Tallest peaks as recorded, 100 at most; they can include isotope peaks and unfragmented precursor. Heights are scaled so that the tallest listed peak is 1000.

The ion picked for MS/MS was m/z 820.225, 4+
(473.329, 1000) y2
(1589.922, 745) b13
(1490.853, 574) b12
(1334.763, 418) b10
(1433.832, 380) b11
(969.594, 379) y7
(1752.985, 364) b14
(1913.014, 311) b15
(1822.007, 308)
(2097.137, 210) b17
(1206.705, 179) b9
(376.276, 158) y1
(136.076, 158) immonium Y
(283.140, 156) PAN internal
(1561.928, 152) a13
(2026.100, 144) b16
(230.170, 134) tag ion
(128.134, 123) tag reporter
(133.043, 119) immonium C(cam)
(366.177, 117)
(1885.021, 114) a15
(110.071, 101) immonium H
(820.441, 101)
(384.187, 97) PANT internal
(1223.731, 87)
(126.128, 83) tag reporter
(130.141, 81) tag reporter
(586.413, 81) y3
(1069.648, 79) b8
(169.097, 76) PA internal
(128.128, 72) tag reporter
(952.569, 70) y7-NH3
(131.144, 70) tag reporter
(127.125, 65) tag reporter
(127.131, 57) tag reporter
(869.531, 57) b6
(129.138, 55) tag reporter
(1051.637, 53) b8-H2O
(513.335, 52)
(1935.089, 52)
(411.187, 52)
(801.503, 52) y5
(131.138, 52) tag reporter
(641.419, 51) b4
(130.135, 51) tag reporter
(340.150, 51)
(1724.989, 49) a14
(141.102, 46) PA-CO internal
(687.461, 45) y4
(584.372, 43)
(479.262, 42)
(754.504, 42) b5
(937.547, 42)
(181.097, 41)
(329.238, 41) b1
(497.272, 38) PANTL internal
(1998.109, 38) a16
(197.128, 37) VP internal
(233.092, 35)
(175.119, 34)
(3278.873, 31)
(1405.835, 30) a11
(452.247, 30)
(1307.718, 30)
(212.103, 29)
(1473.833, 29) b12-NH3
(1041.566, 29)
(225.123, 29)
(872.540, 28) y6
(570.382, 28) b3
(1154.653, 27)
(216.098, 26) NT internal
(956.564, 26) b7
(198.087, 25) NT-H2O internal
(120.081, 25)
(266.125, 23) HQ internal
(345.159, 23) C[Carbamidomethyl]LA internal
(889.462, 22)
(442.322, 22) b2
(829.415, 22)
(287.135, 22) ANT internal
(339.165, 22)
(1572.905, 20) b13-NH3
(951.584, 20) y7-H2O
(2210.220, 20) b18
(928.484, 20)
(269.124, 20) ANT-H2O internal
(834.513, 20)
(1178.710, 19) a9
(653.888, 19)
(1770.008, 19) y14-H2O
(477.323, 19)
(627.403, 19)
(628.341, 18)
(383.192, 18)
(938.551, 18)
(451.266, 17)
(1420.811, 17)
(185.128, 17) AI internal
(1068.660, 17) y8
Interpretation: [TMT6plex]-VLQAIDSIHQVGVYC[Carbamidomethyl]LALVPANTLPK[TMT6plex] (99%)
PTMs: a TMT 6/10/11-plex tag on the N-terminus, carbamidomethylation on C15 and a TMT 6/10/11-plex tag on K26 | Formula: C144[13C]8H251N35[15N]2O40S | Theoretical neutral mass: 3276.8674 Da | Matched intensity: 84% | Cleavages seen: 25 of 25 | Residues the ladder does not order: none

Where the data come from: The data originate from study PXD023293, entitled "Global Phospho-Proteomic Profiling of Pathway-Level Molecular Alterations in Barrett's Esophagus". Species sampled: Homo sapiens. Sample conditions: material: esophageal biopsy; multiplexed: Barrett's esophagus, paired adjacent normal and non-Barrett's control biopsies. For digestion, trypsin was used. Run on Q Exactive HF-X. Note that fragments of known charge are reported as if singly charged.